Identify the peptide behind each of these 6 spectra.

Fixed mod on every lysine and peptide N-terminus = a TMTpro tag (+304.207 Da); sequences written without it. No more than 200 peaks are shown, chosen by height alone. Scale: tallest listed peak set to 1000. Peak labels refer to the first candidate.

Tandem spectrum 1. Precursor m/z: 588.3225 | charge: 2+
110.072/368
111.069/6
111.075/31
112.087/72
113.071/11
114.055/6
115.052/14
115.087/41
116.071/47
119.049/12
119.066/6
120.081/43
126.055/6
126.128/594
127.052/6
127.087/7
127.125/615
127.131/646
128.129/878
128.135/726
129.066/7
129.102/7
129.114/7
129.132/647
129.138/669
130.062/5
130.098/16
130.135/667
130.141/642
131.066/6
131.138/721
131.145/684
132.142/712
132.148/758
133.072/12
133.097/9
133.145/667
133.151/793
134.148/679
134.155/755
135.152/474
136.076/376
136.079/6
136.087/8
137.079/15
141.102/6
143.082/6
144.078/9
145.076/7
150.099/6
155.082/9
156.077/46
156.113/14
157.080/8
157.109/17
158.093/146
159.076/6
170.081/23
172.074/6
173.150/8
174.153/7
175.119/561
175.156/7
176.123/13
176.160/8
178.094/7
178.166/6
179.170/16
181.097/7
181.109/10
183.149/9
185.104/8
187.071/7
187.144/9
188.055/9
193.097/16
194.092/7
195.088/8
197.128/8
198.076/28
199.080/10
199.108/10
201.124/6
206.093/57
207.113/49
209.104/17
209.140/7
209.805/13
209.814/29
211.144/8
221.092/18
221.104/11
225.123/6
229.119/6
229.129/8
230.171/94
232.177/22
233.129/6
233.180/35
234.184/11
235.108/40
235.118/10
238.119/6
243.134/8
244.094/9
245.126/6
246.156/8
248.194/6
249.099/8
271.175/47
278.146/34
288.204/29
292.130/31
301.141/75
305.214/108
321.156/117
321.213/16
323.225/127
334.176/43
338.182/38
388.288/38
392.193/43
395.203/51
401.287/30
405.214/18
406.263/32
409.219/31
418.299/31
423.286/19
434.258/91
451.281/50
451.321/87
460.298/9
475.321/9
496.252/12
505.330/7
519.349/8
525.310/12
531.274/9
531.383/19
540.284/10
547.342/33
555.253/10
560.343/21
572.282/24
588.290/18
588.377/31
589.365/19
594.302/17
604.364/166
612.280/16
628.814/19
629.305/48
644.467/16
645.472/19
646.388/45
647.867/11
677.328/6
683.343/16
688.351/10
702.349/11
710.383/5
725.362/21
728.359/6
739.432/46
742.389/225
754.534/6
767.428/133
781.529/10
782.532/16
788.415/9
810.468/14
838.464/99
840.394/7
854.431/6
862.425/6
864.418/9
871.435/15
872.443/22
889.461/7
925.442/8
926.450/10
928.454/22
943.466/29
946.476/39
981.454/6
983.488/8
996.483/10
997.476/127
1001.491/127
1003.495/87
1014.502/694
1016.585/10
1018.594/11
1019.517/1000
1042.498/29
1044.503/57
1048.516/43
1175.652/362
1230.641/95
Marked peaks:
y1 175.119
y2 338.182
y3 409.219
y4 572.282
y5 629.305
y6 742.389
b1 434.258
b2 547.342
b3 604.364
b4 767.428
b5 838.464
y1-H2O 157.109
y1-NH3 158.093
y2-NH3 321.156
y3-NH3 392.193
y4-NH3 555.253
y5-NH3 612.280
y6-NH3 725.362
a1 406.263
a2 519.349
a4 739.432
a5 810.468
int GYA 292.130
int LGY 334.176
int LGYA 405.214
Imm-R-NH3 112.087
Imm-R 129.114
Imm-Y 136.076
whole tag 305.214
reporter 126.128
reporter 127.125
reporter 127.131
reporter 128.129
reporter 128.135
reporter 129.132
reporter 129.138
reporter 130.135
reporter 130.141
reporter 131.138
reporter 131.145
reporter 132.142
reporter 132.148
reporter 133.145
reporter 133.151
reporter 134.148
reporter 134.155
reporter 135.152
Imm-Y 13C 137.079
y1 13C 176.123
Top hit: ELGYAYR (confidence 99%)

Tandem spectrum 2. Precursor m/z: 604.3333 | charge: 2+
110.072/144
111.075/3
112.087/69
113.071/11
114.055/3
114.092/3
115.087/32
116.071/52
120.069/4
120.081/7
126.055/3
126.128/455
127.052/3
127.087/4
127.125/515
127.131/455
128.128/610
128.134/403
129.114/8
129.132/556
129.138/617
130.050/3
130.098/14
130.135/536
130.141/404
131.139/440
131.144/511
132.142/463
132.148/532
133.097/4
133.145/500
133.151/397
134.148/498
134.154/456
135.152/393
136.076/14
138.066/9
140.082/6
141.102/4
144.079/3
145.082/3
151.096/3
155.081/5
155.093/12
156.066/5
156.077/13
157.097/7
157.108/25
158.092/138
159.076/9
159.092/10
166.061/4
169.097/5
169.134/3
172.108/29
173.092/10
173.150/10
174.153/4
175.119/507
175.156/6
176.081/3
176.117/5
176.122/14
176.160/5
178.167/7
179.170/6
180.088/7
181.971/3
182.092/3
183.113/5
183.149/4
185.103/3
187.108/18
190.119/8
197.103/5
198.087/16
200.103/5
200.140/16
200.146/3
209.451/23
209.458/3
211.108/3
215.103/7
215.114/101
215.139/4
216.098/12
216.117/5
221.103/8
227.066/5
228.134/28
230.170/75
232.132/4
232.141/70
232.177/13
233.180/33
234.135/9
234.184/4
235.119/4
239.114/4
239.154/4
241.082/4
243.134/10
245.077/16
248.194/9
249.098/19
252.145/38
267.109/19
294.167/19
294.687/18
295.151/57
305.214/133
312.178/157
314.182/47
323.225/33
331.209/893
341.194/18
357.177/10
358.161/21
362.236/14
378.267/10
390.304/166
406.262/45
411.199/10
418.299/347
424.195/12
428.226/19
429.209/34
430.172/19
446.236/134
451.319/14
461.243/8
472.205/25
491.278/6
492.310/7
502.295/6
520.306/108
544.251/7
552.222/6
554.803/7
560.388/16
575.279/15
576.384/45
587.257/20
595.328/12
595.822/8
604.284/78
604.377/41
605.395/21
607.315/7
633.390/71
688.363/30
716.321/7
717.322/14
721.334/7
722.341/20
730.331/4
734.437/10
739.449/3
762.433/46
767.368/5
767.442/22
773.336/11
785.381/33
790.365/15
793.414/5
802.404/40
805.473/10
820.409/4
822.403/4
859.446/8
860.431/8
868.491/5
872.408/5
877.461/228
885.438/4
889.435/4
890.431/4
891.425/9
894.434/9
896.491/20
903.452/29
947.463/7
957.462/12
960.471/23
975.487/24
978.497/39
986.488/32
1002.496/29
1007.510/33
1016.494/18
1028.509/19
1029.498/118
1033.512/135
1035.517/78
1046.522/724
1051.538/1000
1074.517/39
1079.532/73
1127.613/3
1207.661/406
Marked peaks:
y1 175.119
y2 232.141
y3 331.209
y4 446.236
y5 575.279
y6 688.363
y7 802.404
b1 406.262
b2 520.306
b3 633.390
b4 762.433
b5 877.461
y1-H2O 157.108
y1-NH3 158.092
y2-NH3 215.114
y3-NH3 314.182
y4-H2O 428.226
y4-NH3 429.209
y7-NH3 785.381
b2-H2O 502.295
b5-H2O 859.446
b5-NH3 860.431
a1 378.267
a2 492.310
a4 734.437
precursor-H2O++ 595.328
precursor-NH3++ 595.822
precursor 1207.661
int NLE 357.177
int LED 358.161
int NLED 472.205
Imm-R-NH3 112.087
Imm-R 129.114
whole tag 305.214
reporter 126.128
reporter 127.125
reporter 127.131
reporter 128.128
reporter 128.134
reporter 129.132
reporter 129.138
reporter 130.135
reporter 130.141
reporter 131.139
reporter 131.144
reporter 132.142
reporter 132.148
reporter 133.145
reporter 133.151
reporter 134.148
reporter 134.154
reporter 135.152
y2-NH3 13C 216.117
Top hit: TNLEDVGR (confidence 99%)

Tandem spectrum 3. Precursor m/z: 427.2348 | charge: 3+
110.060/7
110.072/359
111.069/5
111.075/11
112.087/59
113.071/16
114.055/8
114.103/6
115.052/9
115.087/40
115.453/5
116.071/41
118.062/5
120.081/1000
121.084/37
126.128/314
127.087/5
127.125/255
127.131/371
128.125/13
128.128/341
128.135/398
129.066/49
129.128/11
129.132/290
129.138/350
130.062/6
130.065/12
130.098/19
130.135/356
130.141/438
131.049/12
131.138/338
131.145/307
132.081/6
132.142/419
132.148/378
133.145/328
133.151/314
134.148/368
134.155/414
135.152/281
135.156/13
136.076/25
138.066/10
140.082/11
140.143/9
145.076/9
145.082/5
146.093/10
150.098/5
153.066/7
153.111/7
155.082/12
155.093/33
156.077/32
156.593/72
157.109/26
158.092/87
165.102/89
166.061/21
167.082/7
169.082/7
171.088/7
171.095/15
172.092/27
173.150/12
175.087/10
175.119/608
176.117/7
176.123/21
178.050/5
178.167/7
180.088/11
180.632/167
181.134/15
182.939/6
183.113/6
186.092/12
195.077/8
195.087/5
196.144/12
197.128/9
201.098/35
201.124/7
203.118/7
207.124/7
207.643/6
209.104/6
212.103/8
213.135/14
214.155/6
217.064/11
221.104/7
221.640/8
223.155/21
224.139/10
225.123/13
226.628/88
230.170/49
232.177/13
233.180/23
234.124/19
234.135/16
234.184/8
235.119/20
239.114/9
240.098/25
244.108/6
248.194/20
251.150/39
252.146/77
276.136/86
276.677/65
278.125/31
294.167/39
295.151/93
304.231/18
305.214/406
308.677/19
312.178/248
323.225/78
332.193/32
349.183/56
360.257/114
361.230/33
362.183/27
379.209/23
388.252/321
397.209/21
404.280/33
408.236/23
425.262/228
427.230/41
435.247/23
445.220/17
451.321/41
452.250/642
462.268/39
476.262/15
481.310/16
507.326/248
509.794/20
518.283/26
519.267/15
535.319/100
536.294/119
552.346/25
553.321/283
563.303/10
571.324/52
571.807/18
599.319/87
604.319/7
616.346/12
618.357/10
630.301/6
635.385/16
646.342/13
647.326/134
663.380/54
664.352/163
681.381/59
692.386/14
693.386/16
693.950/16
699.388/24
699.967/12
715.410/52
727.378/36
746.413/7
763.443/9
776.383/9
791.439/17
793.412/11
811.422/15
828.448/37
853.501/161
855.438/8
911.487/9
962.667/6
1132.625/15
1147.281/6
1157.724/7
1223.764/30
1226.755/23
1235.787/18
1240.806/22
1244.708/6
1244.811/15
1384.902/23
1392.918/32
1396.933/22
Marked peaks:
y1 175.119
y2 312.178
y2++ 156.593
y3 425.262
y3++ 213.135
y4 553.321
y5 681.381
y6 828.448
b1 452.250
b2 599.319
b3 727.378
b4 855.438
y1-H2O 157.109
y1-NH3 158.092
y2-H2O 294.167
y2-NH3 295.151
y3-NH3 408.236
y4-NH3 536.294
y5-NH3 664.352
y6-NH3 811.422
b2-CH4SO 535.319
b3-CH4SO 663.380
b4-CH4SO 791.439
a2 571.324
a3 699.388
int IH-CO 223.155
int IH 251.150
int FQ 276.136
int QIH 379.209
Imm-H 110.072
Imm-R-NH3 112.087
Imm-F 120.081
whole tag 305.214
reporter 126.128
reporter 127.125
reporter 127.131
reporter 128.125
reporter 128.128
reporter 128.135
reporter 129.128
reporter 129.132
reporter 129.138
reporter 130.135
reporter 130.141
reporter 131.138
reporter 131.145
reporter 132.142
reporter 132.148
reporter 133.145
reporter 133.151
reporter 134.148
reporter 134.155
reporter 135.152
reporter 135.156
Imm-H 13C 111.075
Imm-F 13C 121.084
y1 13C 176.123
Top hit: M(+15.99)FQQIHR (confidence 99%)

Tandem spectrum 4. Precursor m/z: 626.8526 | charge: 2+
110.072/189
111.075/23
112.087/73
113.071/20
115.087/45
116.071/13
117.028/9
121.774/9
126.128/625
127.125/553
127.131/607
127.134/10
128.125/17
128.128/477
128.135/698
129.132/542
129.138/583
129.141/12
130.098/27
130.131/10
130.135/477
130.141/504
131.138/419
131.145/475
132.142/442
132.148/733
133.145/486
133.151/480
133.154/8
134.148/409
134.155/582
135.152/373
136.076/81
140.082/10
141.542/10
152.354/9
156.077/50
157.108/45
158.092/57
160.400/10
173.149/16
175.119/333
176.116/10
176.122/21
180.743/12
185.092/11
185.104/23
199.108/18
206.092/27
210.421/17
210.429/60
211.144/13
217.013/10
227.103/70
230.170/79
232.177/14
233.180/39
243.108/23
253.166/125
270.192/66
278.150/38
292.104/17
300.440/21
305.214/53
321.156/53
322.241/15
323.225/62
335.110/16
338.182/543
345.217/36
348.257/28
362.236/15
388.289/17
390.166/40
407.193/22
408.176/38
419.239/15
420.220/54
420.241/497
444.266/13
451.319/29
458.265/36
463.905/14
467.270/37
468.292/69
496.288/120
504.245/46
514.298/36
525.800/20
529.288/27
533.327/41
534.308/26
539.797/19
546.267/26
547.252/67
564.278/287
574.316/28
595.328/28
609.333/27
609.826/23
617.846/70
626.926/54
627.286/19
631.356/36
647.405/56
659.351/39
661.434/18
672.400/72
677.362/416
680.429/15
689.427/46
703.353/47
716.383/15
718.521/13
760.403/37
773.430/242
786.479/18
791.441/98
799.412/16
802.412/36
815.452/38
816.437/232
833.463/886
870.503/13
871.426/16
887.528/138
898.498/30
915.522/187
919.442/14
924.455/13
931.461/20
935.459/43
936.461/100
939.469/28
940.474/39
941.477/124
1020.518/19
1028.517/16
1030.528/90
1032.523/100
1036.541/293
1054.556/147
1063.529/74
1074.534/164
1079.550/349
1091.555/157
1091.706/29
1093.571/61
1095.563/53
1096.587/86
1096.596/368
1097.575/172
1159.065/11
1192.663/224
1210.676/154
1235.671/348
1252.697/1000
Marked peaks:
y1 175.119
y2 338.182
y4 564.278
y6 833.463
b1 420.241
b2 533.327
b3 689.427
b4 786.479
b5 915.522
b5++ 458.265
b6++ 539.797
y1-H2O 157.108
y1-NH3 158.092
y2-NH3 321.156
y4-H2O 546.267
y4-NH3 547.252
y5-NH3 703.353
y6-H2O 815.452
y6-NH3 816.437
b3-NH3 672.400
b5-NH3 898.498
a3 661.434
a5 887.528
precursor-H2O++ 617.846
precursor 1252.697
int PEY 390.166
int IRPE 496.288
Imm-R-NH3 112.087
Imm-Y 136.076
whole tag 305.214
reporter 126.128
reporter 127.125
reporter 127.131
reporter 127.134
reporter 128.125
reporter 128.128
reporter 128.135
reporter 129.132
reporter 129.138
reporter 129.141
reporter 130.131
reporter 130.135
reporter 130.141
reporter 131.138
reporter 131.145
reporter 132.142
reporter 132.148
reporter 133.145
reporter 133.151
reporter 133.154
reporter 134.148
reporter 134.155
reporter 135.152
y1 13C 176.122
Top hit: DIRPEYR (confidence 95%)

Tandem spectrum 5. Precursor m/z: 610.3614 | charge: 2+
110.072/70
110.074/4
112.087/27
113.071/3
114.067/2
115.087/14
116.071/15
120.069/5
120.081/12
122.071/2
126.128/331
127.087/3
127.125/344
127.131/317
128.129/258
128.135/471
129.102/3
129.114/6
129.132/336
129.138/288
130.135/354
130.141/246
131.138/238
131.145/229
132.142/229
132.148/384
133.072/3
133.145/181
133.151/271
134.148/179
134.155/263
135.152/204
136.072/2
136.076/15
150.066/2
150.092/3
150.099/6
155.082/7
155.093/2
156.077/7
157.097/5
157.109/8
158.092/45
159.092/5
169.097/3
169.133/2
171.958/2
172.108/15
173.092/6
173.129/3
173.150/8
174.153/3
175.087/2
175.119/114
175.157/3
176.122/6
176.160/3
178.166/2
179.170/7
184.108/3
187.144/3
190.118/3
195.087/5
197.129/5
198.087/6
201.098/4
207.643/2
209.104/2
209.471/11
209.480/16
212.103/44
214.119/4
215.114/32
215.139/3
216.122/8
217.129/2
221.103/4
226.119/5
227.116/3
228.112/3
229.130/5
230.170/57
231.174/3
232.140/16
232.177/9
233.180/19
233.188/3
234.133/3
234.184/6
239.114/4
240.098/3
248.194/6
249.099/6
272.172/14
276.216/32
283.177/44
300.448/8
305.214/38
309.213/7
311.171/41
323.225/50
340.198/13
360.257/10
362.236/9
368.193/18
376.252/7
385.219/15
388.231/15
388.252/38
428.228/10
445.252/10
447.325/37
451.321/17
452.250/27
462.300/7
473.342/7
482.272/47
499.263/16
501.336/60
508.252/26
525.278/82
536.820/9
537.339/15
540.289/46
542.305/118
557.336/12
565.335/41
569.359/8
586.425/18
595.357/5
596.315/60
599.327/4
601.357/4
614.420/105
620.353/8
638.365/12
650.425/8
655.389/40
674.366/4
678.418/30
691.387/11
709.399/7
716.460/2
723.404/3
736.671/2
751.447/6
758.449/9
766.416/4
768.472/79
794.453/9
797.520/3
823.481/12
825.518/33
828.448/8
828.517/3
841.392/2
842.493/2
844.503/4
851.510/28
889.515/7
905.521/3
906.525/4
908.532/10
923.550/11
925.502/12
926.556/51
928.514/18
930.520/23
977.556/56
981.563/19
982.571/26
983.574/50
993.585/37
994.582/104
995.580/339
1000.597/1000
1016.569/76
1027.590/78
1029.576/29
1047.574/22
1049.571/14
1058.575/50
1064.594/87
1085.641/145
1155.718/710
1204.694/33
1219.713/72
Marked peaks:
y1 175.119
y2 232.140
y4 388.231
y5 445.252
y6 542.305
y7 655.389
y8 768.472
b1 452.250
b2 565.335
b3 678.418
b6 889.515
y1-H2O 157.109
y1-NH3 158.092
y2-NH3 215.114
y5-NH3 428.228
y6-NH3 525.278
y7-NH3 638.365
y8-NH3 751.447
b2-CH4SO 501.336
b3-CH4SO 614.420
b6-CH4SO 825.518
b8-H2O 1027.590
a2 537.339
a3 650.425
precursor-H2O++ 601.357
precursor 1219.713
Imm-R-NH3 112.087
Imm-R 129.114
whole tag 305.214
reporter 126.128
reporter 127.125
reporter 127.131
reporter 128.129
reporter 128.135
reporter 129.132
reporter 129.138
reporter 130.135
reporter 130.141
reporter 131.138
reporter 131.145
reporter 132.142
reporter 132.148
reporter 133.145
reporter 133.151
reporter 134.148
reporter 134.155
reporter 135.152
y1 13C 176.122
Top hit: M(+15.99)LLPGGVGR (confidence 99%)

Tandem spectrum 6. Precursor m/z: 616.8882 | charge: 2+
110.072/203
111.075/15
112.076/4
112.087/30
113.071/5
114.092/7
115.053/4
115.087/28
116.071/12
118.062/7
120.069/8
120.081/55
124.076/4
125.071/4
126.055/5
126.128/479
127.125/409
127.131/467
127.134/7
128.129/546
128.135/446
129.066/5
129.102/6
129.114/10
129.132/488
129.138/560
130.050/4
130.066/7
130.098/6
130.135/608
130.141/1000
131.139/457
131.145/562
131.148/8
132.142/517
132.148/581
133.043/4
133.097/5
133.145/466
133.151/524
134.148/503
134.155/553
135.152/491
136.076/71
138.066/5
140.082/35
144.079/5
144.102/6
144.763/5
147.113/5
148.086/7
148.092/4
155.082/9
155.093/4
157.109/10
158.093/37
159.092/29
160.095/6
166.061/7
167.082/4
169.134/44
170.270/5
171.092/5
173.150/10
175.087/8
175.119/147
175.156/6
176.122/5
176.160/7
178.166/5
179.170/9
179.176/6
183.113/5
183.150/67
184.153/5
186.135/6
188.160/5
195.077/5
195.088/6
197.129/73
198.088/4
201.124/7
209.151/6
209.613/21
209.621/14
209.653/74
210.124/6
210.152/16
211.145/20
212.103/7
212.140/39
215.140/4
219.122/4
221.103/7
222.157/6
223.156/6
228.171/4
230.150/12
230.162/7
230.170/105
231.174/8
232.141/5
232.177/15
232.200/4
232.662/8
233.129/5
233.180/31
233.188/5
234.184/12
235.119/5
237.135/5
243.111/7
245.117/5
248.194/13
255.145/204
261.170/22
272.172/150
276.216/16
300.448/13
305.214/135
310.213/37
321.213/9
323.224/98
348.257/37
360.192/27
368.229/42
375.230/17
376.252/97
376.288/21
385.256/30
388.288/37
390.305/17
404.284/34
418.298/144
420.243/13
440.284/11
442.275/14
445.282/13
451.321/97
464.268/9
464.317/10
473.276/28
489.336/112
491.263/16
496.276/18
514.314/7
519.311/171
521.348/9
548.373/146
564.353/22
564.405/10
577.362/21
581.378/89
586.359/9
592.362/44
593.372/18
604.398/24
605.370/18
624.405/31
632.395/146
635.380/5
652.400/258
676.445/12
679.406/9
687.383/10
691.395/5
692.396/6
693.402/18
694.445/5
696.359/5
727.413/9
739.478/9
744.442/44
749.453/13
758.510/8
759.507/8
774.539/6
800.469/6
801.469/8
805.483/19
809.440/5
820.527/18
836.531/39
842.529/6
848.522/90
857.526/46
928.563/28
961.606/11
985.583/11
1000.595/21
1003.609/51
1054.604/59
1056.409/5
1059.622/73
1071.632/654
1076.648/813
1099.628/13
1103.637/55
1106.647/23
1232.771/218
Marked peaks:
y1 175.119
y2 272.172
y3 385.256
y5 581.378
y6 744.442
y7 857.526
b1 376.252
b2 489.336
b3 652.400
b4 749.453
b5 848.522
b6 961.606
y1-H2O 157.109
y1-NH3 158.093
y2-NH3 255.145
y3-NH3 368.229
y5-NH3 564.353
y6-NH3 727.413
a1 348.257
a3 624.405
a5 820.527
precursor 1232.771
int PVI 310.213
int YPV 360.192
int LYPV 473.276
Imm-R-NH3 112.087
Imm-R 129.114
Imm-Y 136.076
whole tag 305.214
reporter 126.128
reporter 127.125
reporter 127.131
reporter 127.134
reporter 128.129
reporter 128.135
reporter 129.132
reporter 129.138
reporter 130.135
reporter 130.141
reporter 131.139
reporter 131.145
reporter 131.148
reporter 132.142
reporter 132.148
reporter 133.145
reporter 133.151
reporter 134.148
reporter 134.155
reporter 135.152
y1 13C 176.122
Top hit: ALYPVIPR (confidence 99%)

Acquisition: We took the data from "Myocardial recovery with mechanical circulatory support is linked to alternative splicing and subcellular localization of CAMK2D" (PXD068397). Derived from Homo sapiens. The study seeks molecular signatures of myocardial recovery (reverse remodeling) after left ventricular assist device support in heart failure. Paired pre- and post-LVAD myocardial samples from responders and non-responders, plus non-failing control hearts, were profiled by RNA-seq and TMT proteomics and phosphoproteomics, with follow-up in rodent cardiomyocytes and engineered heart tissues. For digestion, trypsin was used. MS/MS acquired on Q Exactive HF-X. Note that fragments of known charge are reported as if singly charged.